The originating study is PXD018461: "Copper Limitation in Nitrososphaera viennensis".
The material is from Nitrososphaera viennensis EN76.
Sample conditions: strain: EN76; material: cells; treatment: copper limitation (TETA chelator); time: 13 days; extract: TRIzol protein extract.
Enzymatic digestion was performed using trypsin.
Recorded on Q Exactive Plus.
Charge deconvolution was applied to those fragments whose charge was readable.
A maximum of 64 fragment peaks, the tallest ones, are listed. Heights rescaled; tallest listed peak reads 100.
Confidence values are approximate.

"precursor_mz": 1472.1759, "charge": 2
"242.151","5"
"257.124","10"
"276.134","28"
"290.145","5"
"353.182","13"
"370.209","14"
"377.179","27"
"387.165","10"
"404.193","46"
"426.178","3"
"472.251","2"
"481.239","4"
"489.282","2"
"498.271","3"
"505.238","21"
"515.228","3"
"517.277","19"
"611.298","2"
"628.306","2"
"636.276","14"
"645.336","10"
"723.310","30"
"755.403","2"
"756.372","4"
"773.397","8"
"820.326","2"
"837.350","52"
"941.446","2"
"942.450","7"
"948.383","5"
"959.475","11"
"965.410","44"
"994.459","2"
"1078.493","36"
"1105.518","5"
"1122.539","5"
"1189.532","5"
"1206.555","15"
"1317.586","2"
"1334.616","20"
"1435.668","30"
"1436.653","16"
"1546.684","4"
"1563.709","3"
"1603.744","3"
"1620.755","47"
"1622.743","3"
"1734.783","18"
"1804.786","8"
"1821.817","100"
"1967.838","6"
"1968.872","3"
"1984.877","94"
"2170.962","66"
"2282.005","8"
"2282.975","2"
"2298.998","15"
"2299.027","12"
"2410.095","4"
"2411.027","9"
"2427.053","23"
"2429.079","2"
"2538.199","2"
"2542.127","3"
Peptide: FQQIQQWYSNGQTQQLQNSMQSDR (prob. 99%)
Formula: C124H187N39O43S
Calculated mass: 2942.3366 Da
Cleavages seen: 21 of 23
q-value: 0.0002
Source protein: Uncharacterized protein (NVIE_020970, A0A060HLJ3)
Location: 88-111
Species: Nitrososphaera viennensis
Neutral mass: 2942.337 Da
Residues whose order the peaks leave open: F1-Q2, D23-R24
What each peak is: y2 = 290.145 | y3 = 377.179 | y4 = 505.238 | y5 = 636.276 | y6 = 723.310 | y7 = 837.350 | y8 = 965.410 | y9 = 1078.493 | y10 = 1206.555 | y11 = 1334.616 | y12 = 1435.668 | y13 = 1563.709 | y14 = 1620.755 | y15 = 1734.783 | y16 = 1821.817 | y17 = 1984.877 | y18 = 2170.962 | y19 = 2299.027 | y20 = 2427.053 | b2 = 276.134 | b3 = 404.193 | b4 = 517.277 | b5 = 645.336 | b6 = 773.397 | b7 = 959.475 | b8 = 1122.539 | y7-NH3 = 820.326 | y8-NH3 = 948.383 | y10-NH3 = 1189.532 | y11-NH3 = 1317.586 | y13-NH3 = 1546.684 | y16-NH3 = 1804.786 | y17-NH3 = 1967.838 | y19-NH3 = 2282.005 | b3-NH3 = 387.165 | b5-NH3 = 628.306 | b6-NH3 = 756.372 | b7-NH3 = 942.450 | b8-NH3 = 1105.518 | a4 = 489.282 | int. QI = 242.151 | int. QQ = 257.124 | int. QQI = 370.209 | int. QQIQ = 498.271